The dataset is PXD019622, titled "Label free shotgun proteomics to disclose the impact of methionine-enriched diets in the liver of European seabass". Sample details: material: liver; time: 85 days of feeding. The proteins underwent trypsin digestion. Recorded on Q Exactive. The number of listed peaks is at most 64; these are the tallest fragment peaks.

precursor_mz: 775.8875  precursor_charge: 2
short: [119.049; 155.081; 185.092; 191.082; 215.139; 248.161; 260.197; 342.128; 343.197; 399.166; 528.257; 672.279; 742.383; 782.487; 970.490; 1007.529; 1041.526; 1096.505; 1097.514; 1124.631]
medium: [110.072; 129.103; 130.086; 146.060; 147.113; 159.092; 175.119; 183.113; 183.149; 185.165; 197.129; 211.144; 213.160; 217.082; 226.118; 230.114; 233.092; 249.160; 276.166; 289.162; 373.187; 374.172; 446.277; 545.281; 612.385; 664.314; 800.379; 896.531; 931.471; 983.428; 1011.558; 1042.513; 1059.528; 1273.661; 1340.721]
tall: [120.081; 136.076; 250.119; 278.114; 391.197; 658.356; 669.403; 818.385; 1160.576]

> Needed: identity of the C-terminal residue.
Lysine, i.e. K.

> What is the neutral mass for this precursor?
A neutral mass of 1549.760 Da follows from (m/z − 1.00728) × 2.

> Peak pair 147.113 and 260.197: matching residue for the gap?
Gap 113.084: leucine or isoleucine (L/I), residue mass 113.084.

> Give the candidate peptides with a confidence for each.
1) NYLTQIC(+57.02)PDWLK, probability 99%

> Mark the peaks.
m/z 129.10: y1-H2O
m/z 130.09: y1-NH3
m/z 136.08: imm. Y
m/z 147.11: y1
m/z 159.09: imm. W
m/z 197.13: internal LT-H2O
m/z 215.14: internal LT
m/z 230.11: internal TQ
m/z 250.12: a2
m/z 260.20: y2
m/z 278.11: b2
m/z 343.20: internal LTQ
m/z 373.19: b3-H2O
m/z 374.17: b3-NH3
m/z 391.20: b3
m/z 399.17: internal PDW
m/z 446.28: y3
m/z 658.36: y5
m/z 800.38: y6-H2O
m/z 818.39: y6
m/z 931.47: y7
m/z 1041.53: y8-H2O
m/z 1059.53: y8
m/z 1160.58: y9
m/z 1273.66: y10

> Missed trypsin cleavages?
Missed sites: 0.

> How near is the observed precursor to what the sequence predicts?
The calculated m/z equals 775.8872; accordingly, the error equals +0.4 ppm.